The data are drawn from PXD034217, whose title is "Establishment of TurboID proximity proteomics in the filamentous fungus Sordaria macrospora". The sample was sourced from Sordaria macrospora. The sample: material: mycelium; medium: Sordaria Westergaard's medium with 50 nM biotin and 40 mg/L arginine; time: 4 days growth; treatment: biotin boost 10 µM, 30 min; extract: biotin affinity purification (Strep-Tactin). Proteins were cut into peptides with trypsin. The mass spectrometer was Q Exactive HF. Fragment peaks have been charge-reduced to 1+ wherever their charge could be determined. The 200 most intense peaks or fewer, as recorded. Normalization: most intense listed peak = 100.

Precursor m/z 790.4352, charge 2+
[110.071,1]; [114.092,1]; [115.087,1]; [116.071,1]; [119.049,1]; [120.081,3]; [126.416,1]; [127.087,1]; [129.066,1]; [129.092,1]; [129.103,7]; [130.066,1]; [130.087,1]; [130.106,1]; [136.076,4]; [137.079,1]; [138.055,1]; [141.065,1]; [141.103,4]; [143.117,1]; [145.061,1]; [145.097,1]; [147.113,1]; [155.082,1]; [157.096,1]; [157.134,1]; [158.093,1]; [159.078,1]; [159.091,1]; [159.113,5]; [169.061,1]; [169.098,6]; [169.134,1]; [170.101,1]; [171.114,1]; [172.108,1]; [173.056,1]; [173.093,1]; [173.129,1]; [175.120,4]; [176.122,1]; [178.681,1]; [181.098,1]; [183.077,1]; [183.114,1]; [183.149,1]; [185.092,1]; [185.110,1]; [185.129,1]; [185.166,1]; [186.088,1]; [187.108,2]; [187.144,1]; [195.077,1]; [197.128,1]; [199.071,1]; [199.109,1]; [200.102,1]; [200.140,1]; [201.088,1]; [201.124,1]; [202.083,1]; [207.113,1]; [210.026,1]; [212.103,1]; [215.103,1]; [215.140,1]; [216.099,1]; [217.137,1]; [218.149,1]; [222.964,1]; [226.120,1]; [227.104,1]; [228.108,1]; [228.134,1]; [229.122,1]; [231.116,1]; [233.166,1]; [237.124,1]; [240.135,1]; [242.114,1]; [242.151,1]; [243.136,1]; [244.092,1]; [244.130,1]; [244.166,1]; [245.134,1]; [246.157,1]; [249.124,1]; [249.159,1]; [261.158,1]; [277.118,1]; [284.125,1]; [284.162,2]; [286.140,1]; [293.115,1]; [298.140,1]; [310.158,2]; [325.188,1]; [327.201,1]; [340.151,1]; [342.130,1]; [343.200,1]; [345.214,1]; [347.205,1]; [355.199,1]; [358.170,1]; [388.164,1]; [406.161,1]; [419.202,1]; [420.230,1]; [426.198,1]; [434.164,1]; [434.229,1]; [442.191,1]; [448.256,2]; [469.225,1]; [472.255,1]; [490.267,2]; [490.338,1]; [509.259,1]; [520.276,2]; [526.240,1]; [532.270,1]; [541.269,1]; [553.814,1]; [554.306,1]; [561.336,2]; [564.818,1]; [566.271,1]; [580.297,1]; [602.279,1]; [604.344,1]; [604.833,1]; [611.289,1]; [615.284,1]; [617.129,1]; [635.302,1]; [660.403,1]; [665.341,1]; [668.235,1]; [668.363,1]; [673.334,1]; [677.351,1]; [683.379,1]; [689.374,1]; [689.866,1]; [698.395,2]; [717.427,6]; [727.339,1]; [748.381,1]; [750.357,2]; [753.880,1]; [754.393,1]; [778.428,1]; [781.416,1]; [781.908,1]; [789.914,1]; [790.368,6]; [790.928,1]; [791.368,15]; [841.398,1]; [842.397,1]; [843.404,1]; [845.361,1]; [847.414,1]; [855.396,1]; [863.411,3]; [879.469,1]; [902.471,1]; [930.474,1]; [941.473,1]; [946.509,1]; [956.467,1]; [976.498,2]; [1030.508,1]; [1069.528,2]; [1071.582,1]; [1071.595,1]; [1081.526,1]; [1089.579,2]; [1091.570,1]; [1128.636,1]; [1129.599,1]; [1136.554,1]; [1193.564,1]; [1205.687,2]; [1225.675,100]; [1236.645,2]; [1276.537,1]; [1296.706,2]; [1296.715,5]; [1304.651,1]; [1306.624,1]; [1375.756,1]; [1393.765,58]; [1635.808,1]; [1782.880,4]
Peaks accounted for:
175.120  y1 +R
246.157  y2 +A
347.205  y3 +T
448.256  y4 +T
561.336  y5 +L
660.403  y6 +V
717.427  y7 +G
1071.595  y8 +K(+226.08)
564.818  y9++ +G
1225.675  y10 +P
1296.706  y11 +A
1393.765  y12 +P
187.108  b2 +SV
284.162  b3 +P
355.199  b4 +A
158.093  y1-NH3
604.833  y10-NH3++
1375.756  y12-H2O
169.098  b2-H2O
159.113  a2
327.201  a4
127.087  int. PG-CO
129.103  int. GV-CO
145.097  int. TA-CO
155.082  int. PG
157.096  int. GV
169.134  int. VP-CO
173.093  int. TA
187.144  int. LT-CO
197.128  int. VP
215.140  int. LT
226.120  int. APG
469.225  int. GK(+226.08)G
509.259  int. PGK(+226.08)
665.341  int. PGK(+226.08)GV
778.428  int. PGK(+226.08)GVL
130.106  int. GV-CO 13C
170.101  b2-H2O 13C
176.122  y1 13C
Top candidate: SVPAPGK(+226.08)GVLTTAR [90%]
Error: +0.4 ppm | Protein: Fatty acid synthase subunit alpha (SMACR_00841, A0A8S8ZM27)